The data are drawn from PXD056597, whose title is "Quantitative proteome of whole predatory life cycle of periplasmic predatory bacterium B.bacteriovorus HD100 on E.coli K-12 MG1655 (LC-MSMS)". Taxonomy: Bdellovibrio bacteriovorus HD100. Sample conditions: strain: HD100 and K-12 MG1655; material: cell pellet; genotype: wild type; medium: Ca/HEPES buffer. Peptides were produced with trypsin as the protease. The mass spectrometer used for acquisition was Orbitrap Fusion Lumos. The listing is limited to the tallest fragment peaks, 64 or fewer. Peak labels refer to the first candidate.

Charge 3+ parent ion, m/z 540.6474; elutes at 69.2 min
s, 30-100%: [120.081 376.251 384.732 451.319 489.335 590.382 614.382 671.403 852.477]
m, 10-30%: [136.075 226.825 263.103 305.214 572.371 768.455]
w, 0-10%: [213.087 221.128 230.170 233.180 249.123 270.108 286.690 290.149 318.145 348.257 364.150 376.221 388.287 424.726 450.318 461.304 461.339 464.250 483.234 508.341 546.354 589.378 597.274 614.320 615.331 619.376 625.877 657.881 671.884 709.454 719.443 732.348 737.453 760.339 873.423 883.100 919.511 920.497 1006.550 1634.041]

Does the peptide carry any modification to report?
The answer is yes: a TMTpro tag on the N-terminus and a TMTpro tag on K9.

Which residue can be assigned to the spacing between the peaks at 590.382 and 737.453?
For a gap of 147.071, the match is phenylalanine (F), with residue mass 147.068.

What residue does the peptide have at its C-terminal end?
K (lysine).

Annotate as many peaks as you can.
451.32 -> y1, 614.38 -> y2, 671.40 -> y3, 768.46 -> y4, 384.73 -> y4^2+, 376.25 -> b1, 489.34 -> b2, 590.38 -> b3, 737.45 -> b4, 852.48 -> b5, 1006.55 -> b7, 376.22 -> y4-NH3^2+, 572.37 -> b3-H2O, 719.44 -> b4-H2O, 348.26 -> a1, 461.34 -> a2, 709.45 -> a4, 213.09 -> DP internal, 221.13 -> TF-CO internal, 249.12 -> TF internal, 263.10 -> FD internal, 270.11 -> DPG internal, 318.15 -> PGY internal, 364.15 -> TFD internal, 120.08 -> imm(F), 136.08 -> imm(Y), 305.21 -> tag ion

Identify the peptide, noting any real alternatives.
#1 (tmtpro)-AITFDPGYK(tmtpro) - 99%

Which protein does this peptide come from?
ABC-type organic solvent resistance transport system substrate-bindin protein (Bd3803, Q6MGW6), residues 65 to 73.

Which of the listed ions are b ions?
b1, b2, b3, b4, b5 and b7.

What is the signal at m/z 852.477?
The ion b5 accounts for m/z 852.477: the first 5 residues (AITFD), charge 1+.